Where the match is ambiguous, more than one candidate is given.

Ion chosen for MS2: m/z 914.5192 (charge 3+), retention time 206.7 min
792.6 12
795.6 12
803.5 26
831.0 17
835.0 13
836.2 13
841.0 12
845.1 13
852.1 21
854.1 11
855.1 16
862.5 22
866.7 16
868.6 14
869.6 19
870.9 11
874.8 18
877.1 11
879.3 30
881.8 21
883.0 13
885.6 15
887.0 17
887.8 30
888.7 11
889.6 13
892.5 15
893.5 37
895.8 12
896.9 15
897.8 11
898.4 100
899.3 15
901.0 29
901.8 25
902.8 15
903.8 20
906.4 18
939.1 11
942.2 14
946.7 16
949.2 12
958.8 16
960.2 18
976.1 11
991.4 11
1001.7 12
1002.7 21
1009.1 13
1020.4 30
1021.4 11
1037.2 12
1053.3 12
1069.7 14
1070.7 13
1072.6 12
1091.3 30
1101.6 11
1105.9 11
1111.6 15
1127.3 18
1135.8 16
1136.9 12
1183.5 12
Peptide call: [TMT6plex]-VVGFHVLGPNAGEVTQGFAAALK[TMT6plex] via the M+1 peak, tentative, 45%; or [TMT6plex]-VTVVYAENGTVLQGTTVAAVYK[TMT6plex], speculative, 5%
Observed mass: 2740.536 Da (M+1 peak)
Identified fragments, taking the likeliest candidate:
ion	m/z
y15 2+	852.1
b6	868.6
b15 2+	854.1
b17 2+	946.7
b20 2+	1091.3
y9 or b9	1135.8

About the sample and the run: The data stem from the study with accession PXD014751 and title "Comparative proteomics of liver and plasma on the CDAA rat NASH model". Biological source: Rattus norvegicus. Experimental condition: strain: Han Wistar (RjHan:WI); time: 12 weeks on diet; diet: CDAA and CSAA animals mixed in one TMT plex. Peptides were generated by digestion with trypsin. Instrument: Orbitrap Fusion Lumos; fragmentation: CID. Fragment tolerance: 0.5 m/z.